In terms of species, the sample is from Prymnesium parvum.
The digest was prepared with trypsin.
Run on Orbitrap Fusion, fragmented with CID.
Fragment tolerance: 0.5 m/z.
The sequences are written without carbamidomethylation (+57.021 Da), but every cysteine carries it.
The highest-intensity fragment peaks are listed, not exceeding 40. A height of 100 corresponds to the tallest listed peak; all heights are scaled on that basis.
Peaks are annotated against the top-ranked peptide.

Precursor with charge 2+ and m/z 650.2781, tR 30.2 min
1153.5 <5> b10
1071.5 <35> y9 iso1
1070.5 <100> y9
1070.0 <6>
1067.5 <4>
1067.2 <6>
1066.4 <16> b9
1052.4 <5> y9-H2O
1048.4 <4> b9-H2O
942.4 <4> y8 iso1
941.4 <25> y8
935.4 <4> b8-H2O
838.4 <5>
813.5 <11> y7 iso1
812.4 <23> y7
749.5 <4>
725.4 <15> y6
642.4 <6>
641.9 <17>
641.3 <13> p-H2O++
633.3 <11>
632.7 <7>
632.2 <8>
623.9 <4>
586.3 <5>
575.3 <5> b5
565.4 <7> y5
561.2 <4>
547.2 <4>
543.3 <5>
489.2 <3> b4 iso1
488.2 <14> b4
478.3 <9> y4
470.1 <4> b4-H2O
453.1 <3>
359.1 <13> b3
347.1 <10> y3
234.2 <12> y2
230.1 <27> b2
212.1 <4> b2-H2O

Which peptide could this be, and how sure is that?
TQEESCSMISK
Confidence: 99%

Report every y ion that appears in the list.
y2, y3, y4, y5, y6, y7, y8 and y9.

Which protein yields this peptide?
Vesicle-fusing ATPase (AB1Y20_016670, A0AB34ICB6), residues 758 to 768.

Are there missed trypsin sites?
Missed cleavages: none.